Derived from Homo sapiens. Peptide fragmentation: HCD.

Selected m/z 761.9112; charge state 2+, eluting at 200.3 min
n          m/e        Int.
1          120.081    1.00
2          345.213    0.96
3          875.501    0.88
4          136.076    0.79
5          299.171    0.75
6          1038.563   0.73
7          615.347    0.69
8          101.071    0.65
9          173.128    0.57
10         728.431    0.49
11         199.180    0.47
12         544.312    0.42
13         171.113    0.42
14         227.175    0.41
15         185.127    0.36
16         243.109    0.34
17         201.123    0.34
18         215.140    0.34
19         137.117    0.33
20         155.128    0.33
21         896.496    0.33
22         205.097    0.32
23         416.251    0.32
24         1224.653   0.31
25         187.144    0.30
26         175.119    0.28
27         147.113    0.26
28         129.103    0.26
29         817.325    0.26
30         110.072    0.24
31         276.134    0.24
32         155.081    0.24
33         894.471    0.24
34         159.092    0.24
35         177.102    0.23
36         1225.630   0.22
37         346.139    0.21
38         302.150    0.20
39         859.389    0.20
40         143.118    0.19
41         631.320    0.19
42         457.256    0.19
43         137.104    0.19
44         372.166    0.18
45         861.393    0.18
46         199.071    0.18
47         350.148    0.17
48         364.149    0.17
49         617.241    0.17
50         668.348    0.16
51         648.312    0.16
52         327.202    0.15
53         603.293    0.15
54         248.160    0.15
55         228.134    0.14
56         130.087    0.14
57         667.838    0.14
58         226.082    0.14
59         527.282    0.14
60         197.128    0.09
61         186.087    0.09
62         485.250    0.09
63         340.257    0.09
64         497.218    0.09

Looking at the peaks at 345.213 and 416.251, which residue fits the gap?
For a gap of 71.038, the match is alanine (A), with residue mass 71.037.

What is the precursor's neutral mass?
Using (m/z − 1.00728) × 2, the mass is 1521.808 Da.

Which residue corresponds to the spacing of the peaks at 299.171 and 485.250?
Between the peaks lies a gap of 186.079, matching tryptophan (W), for which the residue mass is 186.079.

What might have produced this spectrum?
1. LGQWYFIAGAAPTK (secure)

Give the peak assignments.
147.113 (y1), 248.160 (y2), 345.213 (y3), 416.251 (y4), 544.312 (y6), 615.347 (y7), 728.431 (y8), 875.501 (y9), 1038.563 (y10), 1224.653 (y11), 171.113 (b2), 299.171 (b3), 485.250 (b4), 648.312 (b5), 129.103 (y1-H2O), 130.087 (y1-NH3), 327.202 (y3-H2O), 527.282 (y6-NH3), 143.118 (a2), 457.256 (a4), 185.127 (int(IA)), 186.087 (int(GQ)), 350.148 (int(WY)), 372.166 (int(GQW)), 497.218 (int(WYF)), 101.071 (immonium Q), 120.081 (immonium F), 136.076 (immonium Y), 159.092 (immonium W)

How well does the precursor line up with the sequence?
Computed m/z 761.9063, giving +6.5 ppm error.

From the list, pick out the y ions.
y1, y2, y3, y4, y6, y7, y8, y9, y10 and y11.

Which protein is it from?
Apolipoprotein M (APOM, O95445), residues 44 to 57.